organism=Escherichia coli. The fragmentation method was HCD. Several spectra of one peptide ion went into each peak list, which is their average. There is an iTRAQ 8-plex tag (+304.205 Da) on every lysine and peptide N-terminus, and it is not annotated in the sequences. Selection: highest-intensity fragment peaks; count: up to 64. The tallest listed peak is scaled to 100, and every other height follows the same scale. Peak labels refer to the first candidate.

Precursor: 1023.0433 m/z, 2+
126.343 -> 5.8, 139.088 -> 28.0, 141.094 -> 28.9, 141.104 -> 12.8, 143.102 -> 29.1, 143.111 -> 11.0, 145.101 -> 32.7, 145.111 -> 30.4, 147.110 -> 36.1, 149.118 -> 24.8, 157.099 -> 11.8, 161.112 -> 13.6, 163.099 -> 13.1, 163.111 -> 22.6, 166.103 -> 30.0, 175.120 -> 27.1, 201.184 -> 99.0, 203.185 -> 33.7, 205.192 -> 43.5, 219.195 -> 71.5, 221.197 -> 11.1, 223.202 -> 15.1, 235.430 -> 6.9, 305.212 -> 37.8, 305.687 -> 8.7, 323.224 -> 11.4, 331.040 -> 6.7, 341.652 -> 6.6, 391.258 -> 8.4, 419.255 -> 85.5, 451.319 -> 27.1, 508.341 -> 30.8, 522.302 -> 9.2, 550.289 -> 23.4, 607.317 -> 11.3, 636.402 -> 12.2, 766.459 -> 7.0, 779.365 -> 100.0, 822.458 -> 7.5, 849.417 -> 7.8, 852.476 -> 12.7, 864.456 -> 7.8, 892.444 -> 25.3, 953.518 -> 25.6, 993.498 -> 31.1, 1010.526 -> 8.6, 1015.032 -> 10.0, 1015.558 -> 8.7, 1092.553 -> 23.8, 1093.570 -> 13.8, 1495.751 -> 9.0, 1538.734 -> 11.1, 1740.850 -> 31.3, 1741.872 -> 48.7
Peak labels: [(451.32, "y1"), (508.34, "y2"), (636.40, "y3"), (852.48, "y5"), (953.52, "y6"), (1495.75, "y12"), (419.26, "b1"), (550.29, "b2"), (607.32, "b3"), (779.37, "b5"), (892.44, "b6"), (993.50, "b7"), (1092.55, "b8"), (391.26, "a1"), (522.30, "a2"), (864.46, "a6"), (305.21, "whole tag"), (1093.57, "b8 13C")]
Potential peptides:
1. NMGGDITVTSEQGK [high, 99%]
Chemical formula: C71[13C]14H145N23[15N]2O30S; Theoretical neutral mass: 2044.0720 Da; Intensity explained: 38%; Cleavages seen: 11 of 13; Source protein: Aerobic respiration control sensor protein ArcB (arcB, P0AEC3); Protein positions: 482-495; Protein's organism: Escherichia coli